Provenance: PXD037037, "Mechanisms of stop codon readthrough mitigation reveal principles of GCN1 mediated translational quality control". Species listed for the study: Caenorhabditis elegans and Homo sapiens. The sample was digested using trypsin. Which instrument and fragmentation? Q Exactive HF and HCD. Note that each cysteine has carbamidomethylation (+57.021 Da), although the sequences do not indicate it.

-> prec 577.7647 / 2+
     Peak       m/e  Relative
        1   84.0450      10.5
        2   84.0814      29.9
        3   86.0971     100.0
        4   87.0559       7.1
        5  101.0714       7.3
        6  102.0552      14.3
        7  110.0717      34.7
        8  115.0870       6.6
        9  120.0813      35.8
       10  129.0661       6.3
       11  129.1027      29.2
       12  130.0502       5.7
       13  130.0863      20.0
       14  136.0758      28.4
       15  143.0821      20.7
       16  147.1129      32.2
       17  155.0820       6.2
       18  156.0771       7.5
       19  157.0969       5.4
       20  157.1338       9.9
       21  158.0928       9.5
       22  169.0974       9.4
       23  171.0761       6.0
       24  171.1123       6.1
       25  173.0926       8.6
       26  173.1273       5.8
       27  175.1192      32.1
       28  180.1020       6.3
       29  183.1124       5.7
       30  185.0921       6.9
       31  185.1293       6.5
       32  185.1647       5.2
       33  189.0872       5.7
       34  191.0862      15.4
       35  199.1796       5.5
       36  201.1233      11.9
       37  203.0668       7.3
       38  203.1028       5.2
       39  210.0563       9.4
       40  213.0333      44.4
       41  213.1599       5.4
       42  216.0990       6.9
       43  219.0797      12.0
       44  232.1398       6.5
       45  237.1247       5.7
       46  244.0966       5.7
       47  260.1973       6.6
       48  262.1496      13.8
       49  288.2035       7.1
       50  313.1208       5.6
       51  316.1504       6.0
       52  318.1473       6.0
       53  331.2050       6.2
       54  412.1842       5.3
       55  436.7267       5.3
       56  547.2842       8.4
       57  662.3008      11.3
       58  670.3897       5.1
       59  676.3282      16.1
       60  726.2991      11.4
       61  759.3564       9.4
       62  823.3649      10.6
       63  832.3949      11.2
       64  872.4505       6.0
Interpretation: SMIM(ox)ESEVGR
Probability: 99%
Chemical formula: C45H79N13O18S2; Calculated mass: 1153.5107 Da; Bonds covered: 7 of 9; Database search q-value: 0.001; Protein match: Protein containing ALS2cr12 (ALS2CR12) signature (B0507.8, Q22882); Organism: Caenorhabditis elegans
Fragment assignments:
immonium L/I 86.10
y1 175.12
y6 676.33
a2 191.09
immonium E 102.06
b2 219.08
y7 823.36
immonium E-H2O 84.05
y1-NH3 158.09
y5 547.28
y2 232.14
y3 331.21
SEV internal 316.15
y8-CH4SO 872.45
y7++ 412.18